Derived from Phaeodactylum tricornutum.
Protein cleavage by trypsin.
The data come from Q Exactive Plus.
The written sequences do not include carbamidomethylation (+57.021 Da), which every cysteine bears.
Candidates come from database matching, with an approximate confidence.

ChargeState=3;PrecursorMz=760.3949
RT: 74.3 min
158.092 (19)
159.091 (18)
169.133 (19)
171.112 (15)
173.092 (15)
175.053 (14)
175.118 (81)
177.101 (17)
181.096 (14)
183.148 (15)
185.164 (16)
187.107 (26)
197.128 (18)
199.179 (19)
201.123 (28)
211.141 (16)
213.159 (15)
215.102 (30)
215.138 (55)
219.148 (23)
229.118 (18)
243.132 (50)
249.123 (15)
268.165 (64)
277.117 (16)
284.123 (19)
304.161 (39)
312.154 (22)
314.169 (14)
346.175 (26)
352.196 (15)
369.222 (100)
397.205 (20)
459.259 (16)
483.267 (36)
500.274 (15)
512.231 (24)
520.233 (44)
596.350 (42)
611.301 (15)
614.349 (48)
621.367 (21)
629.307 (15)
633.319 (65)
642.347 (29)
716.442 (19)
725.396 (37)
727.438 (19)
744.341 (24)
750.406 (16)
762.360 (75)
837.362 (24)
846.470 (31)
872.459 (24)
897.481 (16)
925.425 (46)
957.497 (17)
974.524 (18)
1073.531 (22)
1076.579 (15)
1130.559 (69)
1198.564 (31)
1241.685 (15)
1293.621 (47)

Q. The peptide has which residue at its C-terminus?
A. Arginine, written R.

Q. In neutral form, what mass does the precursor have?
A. First m/z − 1.00728, then × 3: 2278.163 Da.

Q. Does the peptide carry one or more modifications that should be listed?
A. No, none.

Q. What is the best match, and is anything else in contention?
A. ATLIEPTFIYGGGSFELNPPR
Assignment confidence: confident

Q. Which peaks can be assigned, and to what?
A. 175.118 -> y1, 369.222 -> y3, 483.267 -> y4, 596.350 -> y5, 725.396 -> y6, 872.459 -> y7, 1073.531 -> y10, 1130.559 -> y11, 1293.621 -> y12, 173.092 -> b2, 158.092 -> y1-17, 352.196 -> y3-17, 268.165 -> b3-18, 346.175 -> PTF internal, 459.259 -> PTFI internal

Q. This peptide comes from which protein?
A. NAD(P)-binding domain-containing protein (PTTT1_LOCUS37925, A0A8J9X9U8), residues 222 to 242.